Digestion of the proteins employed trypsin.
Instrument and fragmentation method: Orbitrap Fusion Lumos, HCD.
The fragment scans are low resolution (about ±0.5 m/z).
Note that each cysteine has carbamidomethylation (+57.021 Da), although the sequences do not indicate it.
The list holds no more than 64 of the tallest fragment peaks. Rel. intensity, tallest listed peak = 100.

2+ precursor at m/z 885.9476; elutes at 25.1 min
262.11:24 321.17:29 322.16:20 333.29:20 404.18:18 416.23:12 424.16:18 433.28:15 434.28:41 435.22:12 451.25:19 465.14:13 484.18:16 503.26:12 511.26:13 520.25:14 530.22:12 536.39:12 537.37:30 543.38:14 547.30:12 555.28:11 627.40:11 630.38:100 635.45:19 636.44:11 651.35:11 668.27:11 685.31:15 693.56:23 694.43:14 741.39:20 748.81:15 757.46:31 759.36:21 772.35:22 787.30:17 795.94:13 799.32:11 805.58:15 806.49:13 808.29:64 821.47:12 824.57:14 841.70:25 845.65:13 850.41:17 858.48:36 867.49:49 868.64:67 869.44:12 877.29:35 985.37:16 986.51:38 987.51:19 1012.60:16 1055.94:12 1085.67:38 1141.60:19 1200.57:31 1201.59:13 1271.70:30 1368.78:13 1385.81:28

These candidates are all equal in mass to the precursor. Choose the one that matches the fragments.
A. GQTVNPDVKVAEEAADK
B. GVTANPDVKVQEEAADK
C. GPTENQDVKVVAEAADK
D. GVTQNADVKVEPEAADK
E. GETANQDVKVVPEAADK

GVTQNADVKVEPEAADK, choice D. Totals of matched b and y ions: 11 for A, 6 for B, 7 for C, 18 for D and 6 for E.

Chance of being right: 99%
What each peak is:
- y(2), 262.11
- y(3), 333.29
- y(4), 404.18
- a(6) or y(10) 2+, 543.38
- y(6), 630.38
- b(7)-H2O, 668.27
- y(13) 2+, 693.56
- y(7)-H2O, 741.39
- y(14) 2+, 757.46
- y(7), 759.36
- y(15) 2+, 808.29
- y(8), 858.48
- parent-H2O 2+, 877.29
- y(9), 986.51
- y(9) iso1, 987.51
- b(10), 1012.60
- y(10), 1085.67
- b(11), 1141.60
- y(11), 1200.57
- y(11) iso1, 1201.59
- y(12), 1271.70
- y(13), 1385.81